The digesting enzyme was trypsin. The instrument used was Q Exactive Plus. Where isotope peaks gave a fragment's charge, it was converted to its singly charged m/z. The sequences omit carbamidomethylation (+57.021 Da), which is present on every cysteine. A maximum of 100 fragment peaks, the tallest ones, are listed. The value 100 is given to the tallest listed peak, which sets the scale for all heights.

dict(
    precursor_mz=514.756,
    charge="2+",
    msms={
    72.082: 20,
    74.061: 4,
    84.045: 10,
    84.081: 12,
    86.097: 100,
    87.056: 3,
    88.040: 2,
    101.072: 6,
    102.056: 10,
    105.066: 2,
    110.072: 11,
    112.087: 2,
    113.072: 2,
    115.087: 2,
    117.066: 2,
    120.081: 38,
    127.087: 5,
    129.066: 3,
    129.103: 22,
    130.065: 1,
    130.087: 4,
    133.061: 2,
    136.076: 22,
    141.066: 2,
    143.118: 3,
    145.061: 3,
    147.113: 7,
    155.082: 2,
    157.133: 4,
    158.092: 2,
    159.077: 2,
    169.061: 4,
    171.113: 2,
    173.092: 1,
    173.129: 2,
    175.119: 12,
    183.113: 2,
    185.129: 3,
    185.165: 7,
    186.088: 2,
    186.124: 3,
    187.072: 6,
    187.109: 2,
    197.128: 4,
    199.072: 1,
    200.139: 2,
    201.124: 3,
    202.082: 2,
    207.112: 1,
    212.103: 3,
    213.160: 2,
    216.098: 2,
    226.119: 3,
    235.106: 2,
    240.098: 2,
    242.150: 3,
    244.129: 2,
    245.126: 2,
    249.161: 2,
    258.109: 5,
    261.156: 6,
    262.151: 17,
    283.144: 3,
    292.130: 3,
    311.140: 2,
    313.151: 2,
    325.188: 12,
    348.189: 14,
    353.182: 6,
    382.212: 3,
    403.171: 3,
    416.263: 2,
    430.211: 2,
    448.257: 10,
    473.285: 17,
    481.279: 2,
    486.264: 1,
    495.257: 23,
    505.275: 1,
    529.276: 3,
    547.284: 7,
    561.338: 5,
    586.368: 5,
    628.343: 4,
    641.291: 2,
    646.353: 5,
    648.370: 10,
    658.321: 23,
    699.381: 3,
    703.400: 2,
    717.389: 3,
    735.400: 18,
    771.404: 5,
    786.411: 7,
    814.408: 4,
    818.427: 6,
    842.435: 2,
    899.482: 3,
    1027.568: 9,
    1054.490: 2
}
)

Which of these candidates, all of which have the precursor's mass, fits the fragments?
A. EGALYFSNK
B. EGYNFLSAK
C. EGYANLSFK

The answer is A. Matched b and y ions per candidate: 9 for A, 3 for B and 3 for C.

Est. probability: 99%
Explained peaks: E-18 immonium 84.05, K-17 immonium 84.08, L/I immonium 86.10, N immonium 87.06, internal GA-28 101.07, a1 102.06, F immonium 120.08, internal GA 129.07, y1-18 129.10, y1-17 130.09, Y immonium 136.08, y1 147.11, internal AL-28 157.13, a2 159.08, b2-18 169.06, internal AL 185.13, b2 187.07, internal SN 202.08, internal FS-28 207.11, internal FS 235.11, b3-18 240.10, internal GAL 242.15, y2-17 244.13, b3 258.11, y2 261.16, internal YF-28 283.14, internal YF 311.14, y3 348.19, b4-18 353.18, y4 495.26, y5-17 641.29, y5 658.32, y6 771.40, y7 842.44